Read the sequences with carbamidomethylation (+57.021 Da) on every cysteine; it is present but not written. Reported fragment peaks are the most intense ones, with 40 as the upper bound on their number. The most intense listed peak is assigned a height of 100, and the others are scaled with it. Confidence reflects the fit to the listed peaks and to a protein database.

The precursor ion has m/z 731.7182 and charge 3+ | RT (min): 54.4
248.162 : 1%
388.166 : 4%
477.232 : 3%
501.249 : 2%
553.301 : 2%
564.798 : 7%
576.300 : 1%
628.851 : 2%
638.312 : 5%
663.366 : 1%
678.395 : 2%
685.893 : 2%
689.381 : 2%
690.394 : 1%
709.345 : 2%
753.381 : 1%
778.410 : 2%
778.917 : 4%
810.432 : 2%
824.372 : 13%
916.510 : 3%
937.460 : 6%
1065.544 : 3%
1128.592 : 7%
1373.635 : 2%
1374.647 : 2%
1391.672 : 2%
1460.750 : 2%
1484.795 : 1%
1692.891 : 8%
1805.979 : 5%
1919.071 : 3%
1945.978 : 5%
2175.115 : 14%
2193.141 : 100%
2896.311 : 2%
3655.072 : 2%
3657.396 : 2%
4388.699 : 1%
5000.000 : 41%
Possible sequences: {"CNILHADIKPDNILVNDTK": "99%"}
Mods: only the fixed ones
Elemental formula: C94H157N27O31S
Order not shown by the fragments: C1-N2, P10-D11, N16-D17, T18-K19
Fragment matches:
248.162 y2
388.166 b3
477.232 y4
501.249 b4
553.301 int. PDNIL
564.798 y10^2
576.300 y5
628.851 y11^2
638.312 b5
689.381 y6
709.345 b6
824.372 b7
916.510 y8
937.460 b8
1065.544 b9
1128.592 y10
1374.647 b12-NH3
1391.672 b12
1484.795 y13
1692.891 y15
1805.979 y16
1919.071 y17
1945.978 b17
2193.141 prec

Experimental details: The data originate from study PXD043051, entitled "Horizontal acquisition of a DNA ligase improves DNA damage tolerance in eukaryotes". The sample was obtained from Adineta vaga. Experimental condition: material: whole animal soluble protein extract. The sample was digested using trypsin. The data come from timsTOF Pro.